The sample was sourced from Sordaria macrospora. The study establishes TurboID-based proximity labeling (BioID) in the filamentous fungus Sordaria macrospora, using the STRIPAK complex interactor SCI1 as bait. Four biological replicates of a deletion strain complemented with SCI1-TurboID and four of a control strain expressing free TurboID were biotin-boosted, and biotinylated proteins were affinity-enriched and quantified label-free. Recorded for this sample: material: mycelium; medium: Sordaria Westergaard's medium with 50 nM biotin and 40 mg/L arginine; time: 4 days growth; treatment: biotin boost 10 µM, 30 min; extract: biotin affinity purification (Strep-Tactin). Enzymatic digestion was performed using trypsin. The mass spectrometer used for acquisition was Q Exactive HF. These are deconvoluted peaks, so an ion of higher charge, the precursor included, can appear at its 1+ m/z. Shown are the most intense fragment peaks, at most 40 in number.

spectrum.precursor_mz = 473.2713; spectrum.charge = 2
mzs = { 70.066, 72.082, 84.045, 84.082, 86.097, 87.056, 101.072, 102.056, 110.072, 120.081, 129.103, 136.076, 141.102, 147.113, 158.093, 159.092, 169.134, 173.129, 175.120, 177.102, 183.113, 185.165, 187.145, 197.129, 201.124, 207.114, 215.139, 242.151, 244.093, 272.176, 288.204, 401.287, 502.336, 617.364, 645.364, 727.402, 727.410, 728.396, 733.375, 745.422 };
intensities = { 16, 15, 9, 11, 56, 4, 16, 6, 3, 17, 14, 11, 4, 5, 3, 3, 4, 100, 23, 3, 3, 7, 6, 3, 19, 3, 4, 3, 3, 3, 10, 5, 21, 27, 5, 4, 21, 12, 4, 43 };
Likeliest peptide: SLQDTLIR (0.99)
Mods: none
Elemental formula: C40H72N12O14
Calculated mass: 944.5291 Da
Precursor error: -1.1 ppm
Bond coverage: 6 of 7
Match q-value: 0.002
Source protein: Valine--tRNA ligase, mitochondrial (SMACR_05409, A0A8S8ZMW2)
Organism: Sordaria macrospora
Neutral mass: 944.528 Da
Peptide ends: one end was not made by the enzyme
Stretches of unproven order: S1-L2
Fragment assignments:
ion	m/z
a2	173.129
L/I immonium	86.097
y6	745.422
y5	617.364
y1	175.120
y6-18	727.410
y4	502.336
b2	201.124
Q immonium	101.072
y6-17	728.396
y2	288.204
Q-17 immonium	84.045
TL-28 internal	187.145
y3	401.287
TL internal	215.139
TL-18 internal	197.129
QD internal	244.093
b2-18	183.113
LQ internal	242.151
y1-17	158.093